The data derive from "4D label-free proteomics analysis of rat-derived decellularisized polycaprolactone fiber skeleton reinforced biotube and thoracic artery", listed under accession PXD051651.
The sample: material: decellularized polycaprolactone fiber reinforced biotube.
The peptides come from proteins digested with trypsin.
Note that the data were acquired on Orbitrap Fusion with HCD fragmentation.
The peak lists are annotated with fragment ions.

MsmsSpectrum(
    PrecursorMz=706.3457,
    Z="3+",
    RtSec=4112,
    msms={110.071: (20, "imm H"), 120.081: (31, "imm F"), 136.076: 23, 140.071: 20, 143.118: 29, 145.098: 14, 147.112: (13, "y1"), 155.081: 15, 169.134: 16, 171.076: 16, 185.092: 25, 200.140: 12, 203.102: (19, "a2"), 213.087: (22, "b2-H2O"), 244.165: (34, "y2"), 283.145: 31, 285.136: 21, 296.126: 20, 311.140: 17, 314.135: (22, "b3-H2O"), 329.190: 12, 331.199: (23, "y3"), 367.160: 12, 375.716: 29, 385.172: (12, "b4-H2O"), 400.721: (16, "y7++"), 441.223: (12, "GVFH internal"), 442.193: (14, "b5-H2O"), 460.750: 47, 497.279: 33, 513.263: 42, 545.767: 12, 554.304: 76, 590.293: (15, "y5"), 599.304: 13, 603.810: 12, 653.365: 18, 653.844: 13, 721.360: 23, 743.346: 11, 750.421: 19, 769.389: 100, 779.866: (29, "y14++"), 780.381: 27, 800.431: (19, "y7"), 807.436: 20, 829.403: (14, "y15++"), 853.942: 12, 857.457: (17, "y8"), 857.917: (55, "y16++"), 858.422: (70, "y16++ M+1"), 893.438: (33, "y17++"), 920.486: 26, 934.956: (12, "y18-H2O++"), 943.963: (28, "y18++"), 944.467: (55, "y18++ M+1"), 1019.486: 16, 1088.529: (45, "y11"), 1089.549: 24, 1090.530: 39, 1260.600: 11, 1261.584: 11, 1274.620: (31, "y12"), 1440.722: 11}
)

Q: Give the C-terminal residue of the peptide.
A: The residue is lysine (K).

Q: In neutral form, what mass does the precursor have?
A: Subtract 1.00728 from the m/z and multiply the result by 3: 2116.015 Da.

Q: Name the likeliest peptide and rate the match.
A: ETTAGVFHWGSSGPLC(cam)VSPK, probability 90%